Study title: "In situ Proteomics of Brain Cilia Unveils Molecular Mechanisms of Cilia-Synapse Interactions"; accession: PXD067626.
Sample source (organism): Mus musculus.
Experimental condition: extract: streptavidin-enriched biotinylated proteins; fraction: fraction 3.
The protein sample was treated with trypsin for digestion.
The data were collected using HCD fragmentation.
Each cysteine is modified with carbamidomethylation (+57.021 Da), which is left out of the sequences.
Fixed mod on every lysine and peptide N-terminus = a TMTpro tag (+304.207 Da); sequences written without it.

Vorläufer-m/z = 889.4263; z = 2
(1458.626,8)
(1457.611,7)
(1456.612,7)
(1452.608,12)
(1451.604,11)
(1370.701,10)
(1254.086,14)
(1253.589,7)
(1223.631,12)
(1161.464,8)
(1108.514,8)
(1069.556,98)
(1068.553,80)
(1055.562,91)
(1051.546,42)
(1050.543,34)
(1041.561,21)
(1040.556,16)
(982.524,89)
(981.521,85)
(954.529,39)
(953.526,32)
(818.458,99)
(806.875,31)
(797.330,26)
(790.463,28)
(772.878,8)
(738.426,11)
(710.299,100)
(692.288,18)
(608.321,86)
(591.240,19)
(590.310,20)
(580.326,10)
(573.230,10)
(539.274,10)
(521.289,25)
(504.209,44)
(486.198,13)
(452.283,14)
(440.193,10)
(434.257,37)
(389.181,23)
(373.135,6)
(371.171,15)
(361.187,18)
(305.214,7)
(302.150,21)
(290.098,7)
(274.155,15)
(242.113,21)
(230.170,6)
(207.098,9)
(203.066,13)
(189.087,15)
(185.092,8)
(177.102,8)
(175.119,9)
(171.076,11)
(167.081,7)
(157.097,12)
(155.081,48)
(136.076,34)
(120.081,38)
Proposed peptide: ESSPLYSPGFSDST, probability 0.99
Precursor mass error: +0.1 ppm | Matched intensity: 77% | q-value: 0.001 | Source protein: Microtubule-associated protein 1B (Map1b, P14873) | Residues: 1787-1800 | Taxon: Mus musculus | Termini: one end was not made by the enzyme | Order not shown by the fragments: P4-L5, P8-D12, S13-T14
Annotation:
mz,ion
207.098,y2+ +ST
710.299,y7+
797.330,y8+ +S
434.257,b1+ +E
521.289,b2+ +S
608.321,b3+ +S
818.458,b5+ +PL
981.521,b6+ +Y
1068.553,b7+ +S
189.087,y2-H2O+
692.288,y7-H2O+
590.310,b3-H2O+
1050.543,b7-H2O+
580.326,a3+
790.463,a5+
953.526,a6+
1040.556,a7+
155.081,int PG
157.097,int SP-CO
167.081,int SP-H2O
185.092,int SP
203.066,int SD
242.113,int SPG
290.098,int SDS
302.150,int PGF
389.181,int SPGF
504.209,int PGFSD
591.240,int PGFSDS
120.081,imm. F
136.076,imm. Y
305.214,whole tag
954.529,a6+ 13C
982.524,b6+ 13C
1041.561,a7+ 13C
1051.546,b7-H2O+ 13C
1069.556,b7+ 13C